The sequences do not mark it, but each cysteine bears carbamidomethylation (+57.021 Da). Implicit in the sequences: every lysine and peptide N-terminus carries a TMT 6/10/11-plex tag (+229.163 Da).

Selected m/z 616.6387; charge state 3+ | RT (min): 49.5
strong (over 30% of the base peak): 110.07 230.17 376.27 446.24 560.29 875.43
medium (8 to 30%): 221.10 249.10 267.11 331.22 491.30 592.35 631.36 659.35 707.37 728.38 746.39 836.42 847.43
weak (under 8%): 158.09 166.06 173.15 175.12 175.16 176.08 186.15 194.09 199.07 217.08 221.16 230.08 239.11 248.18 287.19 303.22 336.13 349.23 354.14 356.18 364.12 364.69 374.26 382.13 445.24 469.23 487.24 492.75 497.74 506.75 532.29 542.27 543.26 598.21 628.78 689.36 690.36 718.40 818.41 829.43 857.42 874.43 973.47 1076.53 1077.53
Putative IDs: {"TN[Deamidated]NVSEHEDTDK": "probable, 95%"}
Mods: deamidation on N2 | Monoisotopic mass: 1846.8950 Da | Precursor mass error: -0.4 ppm | Cleavages seen: 11 of 11 | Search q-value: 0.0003 | Observed mass: 1846.894 Da | Order taken from the database: none
Identified fragments: {"110.07": "immonium H", "199.07": "internal SE-H2O", "217.08": "internal SE", "230.08": "internal N[Deamidated]N", "230.17": "cleaved tag", "239.11": "internal EH-CO", "249.10": "internal EH-H2O", "267.11": "internal EH", "303.22": "a1", "331.22": "b1", "336.13": "internal SEH-H2O", "354.14": "internal SEH", "364.12": "internal HED-H2O", "376.27": "y1", "382.13": "internal HED", "446.24": "b2", "487.24": "y6 2+", "491.30": "y2", "497.74": "b7-H2O 2+", "506.75": "b7 2+", "532.29": "a3", "542.27": "b3-H2O", "543.26": "b3-NH3", "560.29": "b3", "592.35": "y3", "628.78": "b9 2+", "631.36": "a4", "659.35": "b4", "689.36": "y4-H2O", "707.37": "y4", "728.38": "b5-H2O", "746.39": "b5", "818.41": "y5-H2O", "836.42": "y5", "847.43": "a6", "857.42": "b6-H2O", "875.43": "b6", "973.47": "y6"}

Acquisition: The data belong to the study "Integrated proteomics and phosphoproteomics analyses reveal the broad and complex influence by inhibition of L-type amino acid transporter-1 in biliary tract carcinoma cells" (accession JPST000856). In terms of species, the sample is from Homo sapiens. Sample conditions: strain: HuCCT1; material: biliary tract cancer cells; extract: whole proteome. Proteolytic enzyme: trypsin. Acquired on Q Exactive.